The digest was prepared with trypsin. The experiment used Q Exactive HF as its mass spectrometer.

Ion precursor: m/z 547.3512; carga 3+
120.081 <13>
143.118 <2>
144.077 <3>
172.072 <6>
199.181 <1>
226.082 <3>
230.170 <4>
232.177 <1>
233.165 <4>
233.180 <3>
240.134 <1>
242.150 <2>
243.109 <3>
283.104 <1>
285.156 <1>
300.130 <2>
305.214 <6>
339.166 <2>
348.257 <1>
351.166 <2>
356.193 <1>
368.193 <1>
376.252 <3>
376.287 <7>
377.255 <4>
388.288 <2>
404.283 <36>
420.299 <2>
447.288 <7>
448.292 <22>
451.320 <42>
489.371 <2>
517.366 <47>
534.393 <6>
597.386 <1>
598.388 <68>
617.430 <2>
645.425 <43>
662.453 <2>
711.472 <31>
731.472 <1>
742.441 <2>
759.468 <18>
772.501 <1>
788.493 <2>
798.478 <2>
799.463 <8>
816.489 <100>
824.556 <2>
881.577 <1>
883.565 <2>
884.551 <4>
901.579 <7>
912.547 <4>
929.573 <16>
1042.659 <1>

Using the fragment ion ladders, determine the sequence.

The precursor at m/z 547.3512 with charge 3+ has a neutral mass of 1639.032 Da.

Stepping through the y ions from the C-terminus, beginning from water plus a proton (19.018):
y1 451.320: +432.302 = K(+304.21)
y2 598.388: +147.068 = F
y3 711.472: +113.084 = L/I
y4 824.556: +113.084 = L/I
y5 881.577: +57.021 = G
MH+ minus the last y ion: 758.46 = unidentified residues

Starting from a proton (1.007), the b series reads from the N-terminus:
b1 404.283: +403.276 = V with the terminal +304.21
b2 517.366: +113.083 = L/I
b3 645.425: +128.059 = Q
b4 759.468: +114.043 = N
b5 816.489: +57.021 = G
b6 929.573: +113.084 = L/I
b7 1042.659: +113.086 = L/I
What remains between the final b ion and the whole peptide (MH+, less water)? 579.37 = a gap that fits F + K(+304.21) (order open)

With a calculated mass of 1639.032 Da, [+304.2071]-VLQNGLLFK[+304.2071] is the matched peptide. The steps do not tell L from I, so the letters chosen there are not shown by the ladders.

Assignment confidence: very likely, 90%
Runners-up: [+304.2071]-VIQNGILFK[+304.2071]: long shot, 10%
Annotated peaks (top candidate):
  120.081 immonium F
  144.077 int(NG-CO)
  172.072 int(NG)
  242.150 int(LQ)
  243.109 int(QN)
  285.156 int(NGL)
  300.130 int(QNG)
  305.214 tag ion
  356.193 int(LQN)
  376.287 a1
  404.283 b1
  451.320 y1
  489.371 a2
  517.366 b2
  598.388 y2
  617.430 a3
  645.425 b3
  711.472 y3
  731.472 a4
  742.441 b4-NH3
  759.468 b4
  788.493 a5
  798.478 b5-H2O
  799.463 b5-NH3
  816.489 b5
  824.556 y4
  881.577 y5
  901.579 a6
  912.547 b6-NH3
  929.573 b6
  1042.659 b7